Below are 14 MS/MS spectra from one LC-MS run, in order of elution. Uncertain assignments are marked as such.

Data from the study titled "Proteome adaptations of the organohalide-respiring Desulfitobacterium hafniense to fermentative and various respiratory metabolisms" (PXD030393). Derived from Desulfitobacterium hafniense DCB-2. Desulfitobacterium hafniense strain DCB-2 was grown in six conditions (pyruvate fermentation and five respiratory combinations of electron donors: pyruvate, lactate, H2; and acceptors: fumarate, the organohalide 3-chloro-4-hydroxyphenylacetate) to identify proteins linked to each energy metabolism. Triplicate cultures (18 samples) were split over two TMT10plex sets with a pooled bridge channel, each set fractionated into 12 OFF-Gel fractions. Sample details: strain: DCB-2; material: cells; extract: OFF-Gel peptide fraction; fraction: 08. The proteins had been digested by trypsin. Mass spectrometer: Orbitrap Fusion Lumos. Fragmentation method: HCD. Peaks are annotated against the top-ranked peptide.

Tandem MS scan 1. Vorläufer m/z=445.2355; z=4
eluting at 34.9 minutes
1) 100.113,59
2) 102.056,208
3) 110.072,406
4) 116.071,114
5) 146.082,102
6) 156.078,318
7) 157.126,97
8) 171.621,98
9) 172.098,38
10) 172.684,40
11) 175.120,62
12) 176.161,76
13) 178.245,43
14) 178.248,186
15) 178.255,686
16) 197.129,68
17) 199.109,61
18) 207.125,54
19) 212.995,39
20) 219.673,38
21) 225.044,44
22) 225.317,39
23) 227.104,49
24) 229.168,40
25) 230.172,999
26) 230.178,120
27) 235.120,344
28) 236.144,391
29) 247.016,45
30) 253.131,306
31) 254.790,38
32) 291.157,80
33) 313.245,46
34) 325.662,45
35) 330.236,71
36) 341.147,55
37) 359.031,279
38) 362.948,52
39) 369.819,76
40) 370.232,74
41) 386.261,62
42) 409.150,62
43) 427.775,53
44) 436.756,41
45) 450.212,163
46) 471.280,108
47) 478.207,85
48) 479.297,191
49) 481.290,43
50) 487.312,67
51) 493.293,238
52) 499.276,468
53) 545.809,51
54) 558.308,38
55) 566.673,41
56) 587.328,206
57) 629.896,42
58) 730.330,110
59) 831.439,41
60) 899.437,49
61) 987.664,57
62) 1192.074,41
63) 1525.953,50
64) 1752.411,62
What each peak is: nothing assigned
Proposed peptide: unidentified

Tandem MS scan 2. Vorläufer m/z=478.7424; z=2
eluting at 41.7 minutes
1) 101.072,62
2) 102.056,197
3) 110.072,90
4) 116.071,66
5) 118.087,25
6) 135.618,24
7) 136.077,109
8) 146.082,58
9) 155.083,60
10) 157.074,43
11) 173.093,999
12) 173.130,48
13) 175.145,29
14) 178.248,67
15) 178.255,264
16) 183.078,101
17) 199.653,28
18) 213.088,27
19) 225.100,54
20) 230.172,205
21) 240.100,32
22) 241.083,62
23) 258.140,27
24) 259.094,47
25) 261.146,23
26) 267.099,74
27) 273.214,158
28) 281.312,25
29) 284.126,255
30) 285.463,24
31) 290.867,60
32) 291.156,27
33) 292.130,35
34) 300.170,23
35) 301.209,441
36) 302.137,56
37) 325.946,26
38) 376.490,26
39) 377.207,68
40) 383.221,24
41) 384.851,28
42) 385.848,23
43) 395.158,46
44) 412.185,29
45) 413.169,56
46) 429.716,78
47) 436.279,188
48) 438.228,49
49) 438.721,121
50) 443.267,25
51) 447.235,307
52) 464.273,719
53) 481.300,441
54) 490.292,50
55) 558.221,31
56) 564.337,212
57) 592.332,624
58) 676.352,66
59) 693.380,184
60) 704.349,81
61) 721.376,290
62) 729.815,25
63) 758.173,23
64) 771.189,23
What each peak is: nothing assigned
Proposed peptide: no confident match

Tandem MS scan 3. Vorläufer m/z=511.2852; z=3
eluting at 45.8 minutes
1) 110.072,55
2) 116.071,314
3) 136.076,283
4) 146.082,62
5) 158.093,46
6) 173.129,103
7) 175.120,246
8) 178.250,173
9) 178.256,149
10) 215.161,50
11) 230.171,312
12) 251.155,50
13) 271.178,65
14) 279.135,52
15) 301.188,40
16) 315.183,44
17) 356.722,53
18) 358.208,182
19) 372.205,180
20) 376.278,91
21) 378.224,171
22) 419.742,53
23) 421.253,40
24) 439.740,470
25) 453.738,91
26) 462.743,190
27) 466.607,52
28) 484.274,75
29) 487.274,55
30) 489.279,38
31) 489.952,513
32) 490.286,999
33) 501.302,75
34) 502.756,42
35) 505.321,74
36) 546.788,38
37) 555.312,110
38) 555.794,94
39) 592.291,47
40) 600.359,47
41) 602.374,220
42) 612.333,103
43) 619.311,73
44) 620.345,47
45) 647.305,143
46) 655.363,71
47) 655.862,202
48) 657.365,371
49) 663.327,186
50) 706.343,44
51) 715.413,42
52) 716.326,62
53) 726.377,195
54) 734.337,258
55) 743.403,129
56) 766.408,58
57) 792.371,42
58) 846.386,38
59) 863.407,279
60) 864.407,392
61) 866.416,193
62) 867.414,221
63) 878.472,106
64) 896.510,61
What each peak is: nothing assigned
Proposed peptide: no reliable match

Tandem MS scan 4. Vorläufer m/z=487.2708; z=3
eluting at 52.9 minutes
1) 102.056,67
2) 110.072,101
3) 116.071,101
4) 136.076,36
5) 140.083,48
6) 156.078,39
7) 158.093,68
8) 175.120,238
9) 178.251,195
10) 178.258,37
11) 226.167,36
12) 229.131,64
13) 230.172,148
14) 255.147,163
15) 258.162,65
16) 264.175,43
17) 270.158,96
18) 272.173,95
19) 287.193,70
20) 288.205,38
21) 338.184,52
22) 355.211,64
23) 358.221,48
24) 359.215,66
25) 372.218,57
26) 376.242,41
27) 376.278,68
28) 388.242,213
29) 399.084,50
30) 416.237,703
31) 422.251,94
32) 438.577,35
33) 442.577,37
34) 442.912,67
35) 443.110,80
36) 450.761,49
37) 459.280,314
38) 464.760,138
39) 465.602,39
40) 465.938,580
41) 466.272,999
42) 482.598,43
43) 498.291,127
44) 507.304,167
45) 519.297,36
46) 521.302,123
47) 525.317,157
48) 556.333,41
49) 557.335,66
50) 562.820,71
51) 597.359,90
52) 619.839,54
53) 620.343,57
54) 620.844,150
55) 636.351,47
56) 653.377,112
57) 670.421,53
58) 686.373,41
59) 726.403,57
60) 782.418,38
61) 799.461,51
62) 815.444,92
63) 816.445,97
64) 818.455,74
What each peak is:
imm E	102.056
y1-NH3	158.093
y1	175.120
whole tag	230.172
y2-NH3	255.147
b2 2+	258.162
y2	272.173
y3-CH4SO	355.211
b1	359.215
b4 2+	372.218
b6 2+	464.760
precursor-CH4SO 3+	465.938
b2-NH3	498.291
b7 2+	521.302
y5-CH4SO	525.317
b3-NH3	597.359
y6-CH4SO	653.377
b4-NH3	726.403
y7-CH4SO	782.418
Proposed peptide: [TMT6plex]-ERVEQGLM[Oxidation]PR (prob. 95%)
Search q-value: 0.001
Protein's organism: Desulfitobacterium hafniense

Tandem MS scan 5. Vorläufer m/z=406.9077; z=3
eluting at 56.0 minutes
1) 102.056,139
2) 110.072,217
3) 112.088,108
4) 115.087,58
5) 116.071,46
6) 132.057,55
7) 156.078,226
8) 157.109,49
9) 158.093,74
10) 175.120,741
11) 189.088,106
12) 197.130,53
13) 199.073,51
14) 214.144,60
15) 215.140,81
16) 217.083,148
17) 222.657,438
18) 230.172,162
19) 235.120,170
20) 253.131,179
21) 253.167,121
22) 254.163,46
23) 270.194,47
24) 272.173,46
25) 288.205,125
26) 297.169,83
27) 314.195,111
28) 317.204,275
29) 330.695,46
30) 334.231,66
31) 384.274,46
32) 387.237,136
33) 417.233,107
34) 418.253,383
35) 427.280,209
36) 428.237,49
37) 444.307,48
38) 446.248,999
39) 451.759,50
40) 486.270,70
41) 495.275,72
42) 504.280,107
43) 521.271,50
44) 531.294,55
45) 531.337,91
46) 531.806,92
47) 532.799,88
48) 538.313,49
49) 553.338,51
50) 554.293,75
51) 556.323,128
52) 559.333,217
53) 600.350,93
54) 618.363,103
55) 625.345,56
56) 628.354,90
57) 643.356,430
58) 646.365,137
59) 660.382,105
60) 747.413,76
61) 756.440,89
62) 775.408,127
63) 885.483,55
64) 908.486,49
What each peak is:
imm E	102.056
imm R-NH3	112.088
y1-H2O	157.109
y1-NH3	158.093
y1	175.120
int SE-CO	189.088
int SE-H2O	199.073
y3-NH3 2+	214.144
int SE	217.083
y3 2+	222.657
whole tag	230.172
int LR	270.194
y2-NH3	314.195
b1	317.204
y5 2+	330.695
y6 2+	387.237
a2	418.253
y3-NH3	427.280
b2-H2O	428.237
y3	444.307
b2	446.248
y7 2+	451.759
int SELR	486.270
a3	531.337
y4-NH3	556.323
b3	559.333
b4-H2O	628.354
y5-NH3	643.356
b4	646.365
y5	660.382
a5	747.413
y6-NH3	756.440
b5	775.408
y7-NH3	885.483
Proposed peptide: [TMT6plex]-SEISELRR (prob. 85%)
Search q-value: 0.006

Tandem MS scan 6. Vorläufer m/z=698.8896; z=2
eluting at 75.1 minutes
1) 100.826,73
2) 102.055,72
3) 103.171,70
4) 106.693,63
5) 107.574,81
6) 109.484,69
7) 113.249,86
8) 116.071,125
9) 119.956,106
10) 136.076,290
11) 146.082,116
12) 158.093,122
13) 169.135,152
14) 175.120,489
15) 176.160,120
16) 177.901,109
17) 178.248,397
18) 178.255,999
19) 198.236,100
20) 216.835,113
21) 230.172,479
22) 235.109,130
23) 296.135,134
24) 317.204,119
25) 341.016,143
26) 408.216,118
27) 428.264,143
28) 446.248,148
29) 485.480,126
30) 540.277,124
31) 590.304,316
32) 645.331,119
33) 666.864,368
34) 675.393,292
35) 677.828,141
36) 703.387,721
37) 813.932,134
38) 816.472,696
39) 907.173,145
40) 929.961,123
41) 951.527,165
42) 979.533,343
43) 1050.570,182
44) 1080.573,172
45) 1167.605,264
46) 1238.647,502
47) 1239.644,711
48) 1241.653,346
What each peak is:
imm E	102.055
imm Y	136.076
y1-NH3	158.093
y1	175.120
whole tag	230.172
b1	317.204
b2	446.248
b4	590.304
a5	675.393
b5	703.387
b6	816.472
y9	951.527
b7	979.533
b8	1050.570
y10	1080.573
Proposed peptide: [TMT6plex]-SESGIIYAATR (prob. 98%)
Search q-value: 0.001
Protein's organism: Desulfitobacterium hafniense

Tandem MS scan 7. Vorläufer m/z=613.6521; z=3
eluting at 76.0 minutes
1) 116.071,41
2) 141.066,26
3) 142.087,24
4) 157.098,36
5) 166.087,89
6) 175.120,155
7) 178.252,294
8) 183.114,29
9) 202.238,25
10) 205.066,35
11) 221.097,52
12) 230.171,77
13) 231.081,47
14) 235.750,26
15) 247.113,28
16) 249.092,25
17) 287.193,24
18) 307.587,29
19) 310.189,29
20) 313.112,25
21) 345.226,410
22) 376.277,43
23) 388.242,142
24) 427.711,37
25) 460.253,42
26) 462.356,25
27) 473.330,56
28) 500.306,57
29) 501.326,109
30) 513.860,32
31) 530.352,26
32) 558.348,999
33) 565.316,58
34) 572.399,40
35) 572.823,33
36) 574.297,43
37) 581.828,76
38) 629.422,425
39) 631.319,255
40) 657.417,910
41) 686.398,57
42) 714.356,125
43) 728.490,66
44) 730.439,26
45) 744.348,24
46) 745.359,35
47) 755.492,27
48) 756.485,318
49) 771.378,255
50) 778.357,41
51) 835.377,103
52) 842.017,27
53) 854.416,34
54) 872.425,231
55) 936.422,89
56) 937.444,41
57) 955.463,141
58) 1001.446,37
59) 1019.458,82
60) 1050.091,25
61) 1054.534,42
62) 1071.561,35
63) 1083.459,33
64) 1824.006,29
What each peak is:
int GV	157.098
y1	175.120
int GM[Oxidation]	205.066
int M[Oxidation]T-CO	221.097
whole tag	230.171
int M[Oxidation]T-H2O	231.081
int VM[Oxidation]	247.113
int M[Oxidation]T	249.092
b1	287.193
y3	345.226
b2	388.242
y4	460.253
a3	473.330
b3	501.326
a4	530.352
b4	558.348
y5	574.297
a5	629.422
y6	631.319
b5	657.417
y7-CH4SO	714.356
a6	728.490
b6	756.485
y8-CH4SO	771.378
y7	778.357
y8	835.377
y9-CH4SO	872.425
y9	936.422
y10-CH4SO	1019.458
y10	1083.459
Proposed peptide: [TMT6plex]-GTLGVVM[Oxidation]TGM[Oxidation]GNDGLR (prob. 99%)
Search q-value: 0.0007
Protein's organism: Desulfitobacterium hafniense

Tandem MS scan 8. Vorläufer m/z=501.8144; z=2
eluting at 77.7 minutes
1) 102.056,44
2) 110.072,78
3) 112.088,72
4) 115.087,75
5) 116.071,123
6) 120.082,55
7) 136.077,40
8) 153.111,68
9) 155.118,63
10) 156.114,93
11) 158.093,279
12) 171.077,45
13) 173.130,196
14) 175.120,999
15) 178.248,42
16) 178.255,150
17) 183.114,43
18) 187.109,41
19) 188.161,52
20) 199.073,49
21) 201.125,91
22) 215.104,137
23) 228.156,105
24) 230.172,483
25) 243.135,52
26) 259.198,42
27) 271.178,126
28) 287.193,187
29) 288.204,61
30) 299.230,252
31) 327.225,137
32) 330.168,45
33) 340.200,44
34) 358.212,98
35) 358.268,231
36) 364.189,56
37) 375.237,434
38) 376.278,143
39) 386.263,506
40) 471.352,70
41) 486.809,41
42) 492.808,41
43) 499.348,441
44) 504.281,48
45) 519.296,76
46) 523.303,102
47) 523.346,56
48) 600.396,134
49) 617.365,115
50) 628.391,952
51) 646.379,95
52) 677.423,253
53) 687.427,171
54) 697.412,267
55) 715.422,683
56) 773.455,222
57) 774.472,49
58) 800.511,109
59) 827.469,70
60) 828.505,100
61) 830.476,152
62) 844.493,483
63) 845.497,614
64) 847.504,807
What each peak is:
imm E	102.056
imm R-NH3	112.088
y1-NH3	158.093
int SL-CO	173.130
y1	175.120
int SL-H2O	183.114
int SL	201.125
whole tag	230.172
int LE	243.135
a1	259.198
y2-NH3	271.178
b1	287.193
y2	288.204
int LES	330.168
y3-NH3	358.212
a2	358.268
y3	375.237
b2	386.263
a3	471.352
precursor-H2O 2+	492.808
b3	499.348
y4	504.281
a4	600.396
y5	617.365
b4	628.391
a5	687.427
b5-H2O	697.412
b5	715.422
a6	800.511
b6	828.505
Proposed peptide: [TMT6plex]-GVLESLR (prob. 85%)
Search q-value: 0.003
Protein's organism: Desulfitobacterium hafniense

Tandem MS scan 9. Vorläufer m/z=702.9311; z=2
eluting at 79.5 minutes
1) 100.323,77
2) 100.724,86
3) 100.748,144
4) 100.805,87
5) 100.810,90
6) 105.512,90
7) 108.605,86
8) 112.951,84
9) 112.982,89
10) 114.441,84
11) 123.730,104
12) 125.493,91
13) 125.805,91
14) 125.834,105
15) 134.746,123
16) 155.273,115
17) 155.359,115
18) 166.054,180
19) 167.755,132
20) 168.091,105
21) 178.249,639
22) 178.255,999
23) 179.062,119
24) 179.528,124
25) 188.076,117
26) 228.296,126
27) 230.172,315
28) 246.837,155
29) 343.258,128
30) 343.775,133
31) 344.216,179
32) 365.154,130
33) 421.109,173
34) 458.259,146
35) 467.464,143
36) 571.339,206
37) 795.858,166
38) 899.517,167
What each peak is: nothing assigned
Proposed peptide: no reliable match

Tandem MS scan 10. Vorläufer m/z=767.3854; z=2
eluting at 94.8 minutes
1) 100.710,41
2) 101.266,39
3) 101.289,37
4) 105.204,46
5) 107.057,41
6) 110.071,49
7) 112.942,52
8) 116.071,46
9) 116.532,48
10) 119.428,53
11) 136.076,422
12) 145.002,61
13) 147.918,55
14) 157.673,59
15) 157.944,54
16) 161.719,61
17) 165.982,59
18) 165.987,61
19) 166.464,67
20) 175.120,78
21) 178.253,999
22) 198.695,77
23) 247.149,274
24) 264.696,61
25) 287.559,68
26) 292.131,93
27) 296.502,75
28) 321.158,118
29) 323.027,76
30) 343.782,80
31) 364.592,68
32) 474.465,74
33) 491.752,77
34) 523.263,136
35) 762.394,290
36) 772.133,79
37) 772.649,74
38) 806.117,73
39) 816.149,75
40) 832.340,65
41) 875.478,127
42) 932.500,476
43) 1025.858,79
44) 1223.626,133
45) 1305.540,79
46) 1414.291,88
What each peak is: nothing assigned
Proposed peptide: unknown

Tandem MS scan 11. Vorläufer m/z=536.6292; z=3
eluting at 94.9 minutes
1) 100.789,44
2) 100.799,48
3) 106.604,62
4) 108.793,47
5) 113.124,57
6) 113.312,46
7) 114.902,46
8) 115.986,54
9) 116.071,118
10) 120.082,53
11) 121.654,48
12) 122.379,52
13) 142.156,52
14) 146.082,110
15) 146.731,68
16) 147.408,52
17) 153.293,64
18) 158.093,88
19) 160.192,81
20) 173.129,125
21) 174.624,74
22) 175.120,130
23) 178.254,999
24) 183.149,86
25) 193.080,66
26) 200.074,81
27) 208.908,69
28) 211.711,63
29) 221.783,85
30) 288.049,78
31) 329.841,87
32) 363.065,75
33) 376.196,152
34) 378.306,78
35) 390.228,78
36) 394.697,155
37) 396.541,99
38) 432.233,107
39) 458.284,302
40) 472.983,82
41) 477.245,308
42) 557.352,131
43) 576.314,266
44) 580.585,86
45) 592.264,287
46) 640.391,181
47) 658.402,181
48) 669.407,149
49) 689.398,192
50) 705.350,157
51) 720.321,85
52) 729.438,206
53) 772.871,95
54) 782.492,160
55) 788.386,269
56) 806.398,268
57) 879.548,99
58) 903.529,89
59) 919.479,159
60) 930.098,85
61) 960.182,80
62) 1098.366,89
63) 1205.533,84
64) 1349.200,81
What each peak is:
y1-NH3	158.093
y1	175.120
y4	376.196
b2	432.233
y5	477.245
y6	576.314
b3	592.264
y7	689.398
b4	705.350
b5-H2O	788.386
b5	806.398
y9	903.529
b6	919.479
Proposed peptide: [TMT6plex]-SDC[Carbamidomethyl]LTLLVTGGSR (prob. 99%)
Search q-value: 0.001
Protein's organism: Desulfitobacterium hafniense

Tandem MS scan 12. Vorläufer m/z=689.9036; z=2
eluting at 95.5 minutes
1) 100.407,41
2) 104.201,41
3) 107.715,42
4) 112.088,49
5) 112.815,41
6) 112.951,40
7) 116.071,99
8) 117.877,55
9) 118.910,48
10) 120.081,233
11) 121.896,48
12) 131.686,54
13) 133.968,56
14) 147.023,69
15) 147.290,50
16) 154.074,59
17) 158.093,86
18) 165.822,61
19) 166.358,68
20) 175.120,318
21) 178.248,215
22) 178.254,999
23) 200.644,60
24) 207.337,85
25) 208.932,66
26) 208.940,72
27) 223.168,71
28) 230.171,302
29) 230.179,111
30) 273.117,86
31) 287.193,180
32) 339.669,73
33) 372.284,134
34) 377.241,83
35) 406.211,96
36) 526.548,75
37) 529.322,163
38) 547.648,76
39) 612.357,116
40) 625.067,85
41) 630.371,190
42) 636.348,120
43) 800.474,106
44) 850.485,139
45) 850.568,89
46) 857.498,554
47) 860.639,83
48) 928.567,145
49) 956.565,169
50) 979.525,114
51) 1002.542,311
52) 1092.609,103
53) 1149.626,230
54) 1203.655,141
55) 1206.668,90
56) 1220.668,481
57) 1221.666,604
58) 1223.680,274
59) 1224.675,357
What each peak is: nothing assigned
Proposed peptide: unknown

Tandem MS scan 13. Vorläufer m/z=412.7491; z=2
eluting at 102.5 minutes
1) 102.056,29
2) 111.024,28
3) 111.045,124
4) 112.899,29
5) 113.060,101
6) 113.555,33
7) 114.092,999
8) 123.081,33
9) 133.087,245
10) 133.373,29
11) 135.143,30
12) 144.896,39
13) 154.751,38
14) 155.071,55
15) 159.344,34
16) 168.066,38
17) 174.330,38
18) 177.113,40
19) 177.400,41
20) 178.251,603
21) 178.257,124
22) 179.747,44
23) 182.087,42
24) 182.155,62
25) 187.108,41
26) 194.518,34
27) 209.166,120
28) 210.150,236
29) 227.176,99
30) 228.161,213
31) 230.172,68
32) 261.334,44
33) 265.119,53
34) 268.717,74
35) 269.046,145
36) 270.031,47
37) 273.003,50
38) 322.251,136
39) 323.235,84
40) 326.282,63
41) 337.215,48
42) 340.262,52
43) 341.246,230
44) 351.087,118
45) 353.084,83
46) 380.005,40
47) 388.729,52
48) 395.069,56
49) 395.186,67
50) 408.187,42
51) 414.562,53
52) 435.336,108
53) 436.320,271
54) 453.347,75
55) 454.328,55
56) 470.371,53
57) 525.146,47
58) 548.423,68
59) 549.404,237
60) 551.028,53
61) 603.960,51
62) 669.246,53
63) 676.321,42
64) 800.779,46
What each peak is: nothing assigned
Proposed peptide: unidentified

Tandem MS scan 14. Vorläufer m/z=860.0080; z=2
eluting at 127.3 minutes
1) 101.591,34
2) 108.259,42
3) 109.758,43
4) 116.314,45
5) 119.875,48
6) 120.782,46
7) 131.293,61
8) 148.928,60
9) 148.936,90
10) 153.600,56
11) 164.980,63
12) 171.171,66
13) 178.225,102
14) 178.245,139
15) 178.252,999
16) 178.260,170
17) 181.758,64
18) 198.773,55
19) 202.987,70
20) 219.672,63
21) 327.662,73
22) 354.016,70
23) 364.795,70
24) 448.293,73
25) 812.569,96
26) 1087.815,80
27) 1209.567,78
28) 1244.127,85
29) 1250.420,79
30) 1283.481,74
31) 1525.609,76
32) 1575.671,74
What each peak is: nothing assigned
Proposed peptide: unidentified